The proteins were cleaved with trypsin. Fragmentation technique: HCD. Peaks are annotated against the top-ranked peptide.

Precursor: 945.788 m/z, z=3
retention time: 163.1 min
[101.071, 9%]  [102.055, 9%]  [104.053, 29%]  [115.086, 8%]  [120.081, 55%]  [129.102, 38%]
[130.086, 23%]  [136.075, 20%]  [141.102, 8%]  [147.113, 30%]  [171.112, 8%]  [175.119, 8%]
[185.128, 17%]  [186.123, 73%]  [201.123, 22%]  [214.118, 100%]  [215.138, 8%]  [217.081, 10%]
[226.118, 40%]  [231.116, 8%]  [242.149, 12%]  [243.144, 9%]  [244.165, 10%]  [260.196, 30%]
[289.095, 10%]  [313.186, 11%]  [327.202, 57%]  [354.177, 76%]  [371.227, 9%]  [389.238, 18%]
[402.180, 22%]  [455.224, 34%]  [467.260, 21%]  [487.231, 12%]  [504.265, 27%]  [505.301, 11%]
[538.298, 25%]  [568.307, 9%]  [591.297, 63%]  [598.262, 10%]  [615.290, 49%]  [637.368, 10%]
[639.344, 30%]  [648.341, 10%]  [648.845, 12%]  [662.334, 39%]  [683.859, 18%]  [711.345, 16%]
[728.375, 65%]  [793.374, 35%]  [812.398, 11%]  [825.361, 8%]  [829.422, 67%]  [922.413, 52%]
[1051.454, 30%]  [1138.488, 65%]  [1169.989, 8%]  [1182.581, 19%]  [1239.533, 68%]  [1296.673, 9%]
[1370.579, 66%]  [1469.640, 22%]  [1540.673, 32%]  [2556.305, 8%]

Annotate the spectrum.
147.113 y(1) +K
260.196 y(2) +L
389.238 y(3) +E
504.265 y(4) +D
591.297 y(5) +S
662.334 y(6) +A
793.374 y(7) +M
922.413 y(8) +E
1051.454 y(9) +E
1138.488 y(10) +S
1239.533 y(11) +T
1370.579 y(12) +M
1469.640 y(13) +V
1540.673 y(14) +A
214.118 b(2) +NV
327.202 b(3) +L
487.231 b(4) +C[Carbamidomethyl]
615.290 b(6) +GA
728.375 b(7) +I
829.422 b(8) +T
1182.581 b(11) +PQQ
129.102 y(1)-H2O
130.086 y(1)-NH3
371.227 y(3)-H2O
598.262 b(6)-NH3
711.345 b(7)-NH3
812.398 b(8)-NH3
186.123 a(2)
171.112 int. AV
185.128 int. AI
215.138 int. IT
217.081 int. SE
226.118 int. PQ
231.116 int. VM
242.149 int. QI
289.095 int. C[Carbamidomethyl]GA
313.186 int. QIA
354.177 int. PQQ
402.180 int. LC[Carbamidomethyl]GA
455.224 int. TPQQ
467.260 int. PQQI
538.298 int. PQQIA
637.368 int. PQQIAV
101.071 imm Q
102.055 imm E
104.053 imm M

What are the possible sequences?
NVLC[Carbamidomethyl]GAITPQQIAVMTSEEMASDELK
Probability correct: 99%

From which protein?
Transcription elongation factor A protein 2 (TCEA2, Q15560), residues 207 to 232.